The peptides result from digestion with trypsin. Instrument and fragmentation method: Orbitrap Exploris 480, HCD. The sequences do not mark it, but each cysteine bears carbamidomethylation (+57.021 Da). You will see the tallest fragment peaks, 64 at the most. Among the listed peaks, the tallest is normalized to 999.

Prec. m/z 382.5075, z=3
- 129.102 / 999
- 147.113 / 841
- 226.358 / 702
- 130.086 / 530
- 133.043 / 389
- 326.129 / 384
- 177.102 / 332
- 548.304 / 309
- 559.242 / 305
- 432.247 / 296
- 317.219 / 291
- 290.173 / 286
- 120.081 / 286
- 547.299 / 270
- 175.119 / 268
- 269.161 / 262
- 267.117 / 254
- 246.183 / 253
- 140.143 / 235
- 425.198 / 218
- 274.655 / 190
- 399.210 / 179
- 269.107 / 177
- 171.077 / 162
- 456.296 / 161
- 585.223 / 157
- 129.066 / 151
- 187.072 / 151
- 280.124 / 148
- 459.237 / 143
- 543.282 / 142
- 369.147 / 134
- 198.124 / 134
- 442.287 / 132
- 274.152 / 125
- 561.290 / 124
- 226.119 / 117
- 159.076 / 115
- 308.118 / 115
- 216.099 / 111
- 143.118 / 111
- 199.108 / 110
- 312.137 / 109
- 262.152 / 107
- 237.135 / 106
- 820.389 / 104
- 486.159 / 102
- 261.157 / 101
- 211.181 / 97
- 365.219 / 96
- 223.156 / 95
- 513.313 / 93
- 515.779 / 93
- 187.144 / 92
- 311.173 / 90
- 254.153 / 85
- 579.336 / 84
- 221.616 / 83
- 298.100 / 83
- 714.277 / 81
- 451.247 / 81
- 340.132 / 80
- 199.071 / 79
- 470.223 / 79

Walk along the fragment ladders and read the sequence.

The precursor's neutral mass is 1144.501 Da, given m/z 382.5075 and charge 3+.

y series, read from the C-terminus, beginning at water plus a proton (19.018):
y1 147.113: +128.095 = K
y2 246.183: +99.070 = V
y3 317.219: +71.036 = A
y4 432.247: +115.028 = D
y5 561.290: +129.043 = E
y7 820.389: +259.099 = a gap that could be C(+57.02) + V, or M + Q
Subtract the last y ion from the whole peptide (MH+): 325.12 = a stretch that the mass alone does not identify

b ladder as read from the N-terminus, with a proton (1.007) as the base:
b(n) 326.129: +325.122 = a stretch that the mass alone does not identify
b(n) 425.198: +99.069 = V
b(n) 585.223: +160.025 = C(+57.02)
b(n) 714.277: +129.054 = E

Combined: <gap 325.122>VCEDAVK. These steps give only the mass of each gap.

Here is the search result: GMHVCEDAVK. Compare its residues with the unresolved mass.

GMH weighs 325.121, for the gap of 325.122.
Total: 1144.501 Da calculated, 1144.501 Da from the precursor.

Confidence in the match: very strong, 99%
Labelled peaks:
147.113: y1
246.183: y2
317.219: y3
432.247: y4
561.290: y5
820.389: y7
326.129: b3
425.198: b4
585.223: b5
714.277: b6
129.102: y1-H2O
130.086: y1-NH3
543.282: y5-H2O
470.223: y8-H2O^2+
308.118: b3-H2O
133.043: imm. C(cam)